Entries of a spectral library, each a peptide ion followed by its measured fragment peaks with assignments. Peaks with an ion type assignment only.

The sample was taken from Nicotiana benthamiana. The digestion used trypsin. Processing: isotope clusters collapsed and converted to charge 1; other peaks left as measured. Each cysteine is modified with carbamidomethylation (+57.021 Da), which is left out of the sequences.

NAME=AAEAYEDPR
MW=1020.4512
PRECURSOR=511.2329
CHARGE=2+
MZ & I & label \\
102.055 & 10 & E immonium \\
115.086 & 23 & a(2) \\
136.075 & 12 & Y immonium \\
143.081 & 27 & b(2) \\
175.118 & 6 & y(1) \\
272.124 & 14 & b(3) \\
272.172 & 100 & y(2) \\
343.162 & 5 & b(4) \\
408.139 & 3 & internal-YED \\
516.239 & 7 & y(4) \\
679.302 & 18 & y(5) \\
750.341 & 21 & y(6) \\
861.375 & 2 & y(7)-H2O \\
879.383 & 13 & y(7) \\
950.420 & 1 & y(8) \\
ID confidence: 99%

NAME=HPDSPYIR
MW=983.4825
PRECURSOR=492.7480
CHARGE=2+
MZ & I & label \\
110.071 & 94 & H immonium \\
112.087 & 3 & R-NH3 immonium \\
136.075 & 9 & Y immonium \\
157.108 & 1 & y(1)-H2O \\
158.092 & 4 & y(1)-NH3 \\
175.119 & 21 & y(1) \\
185.091 & 4 & internal-SP \\
213.087 & 8 & internal-PD \\
235.119 & 17 & b(2) \\
271.174 & 4 & y(2)-NH3 \\
300.118 & 2 & internal-PDS \\
332.135 & 7 & b(3)-H2O \\
548.319 & 8 & y(4) \\
617.340 & 2 & y(5)-H2O \\
635.351 & 43 & y(5) \\
679.283 & 2 & b(6)-H2O \\
697.294 & 2 & b(6) \\
733.348 & 8 & y(6)-NH3 \\
750.376 & 26 & y(6) \\
829.418 & 4 & y(7)-H2O \\
847.430 & 100 & y(7) \\
ID confidence: 99%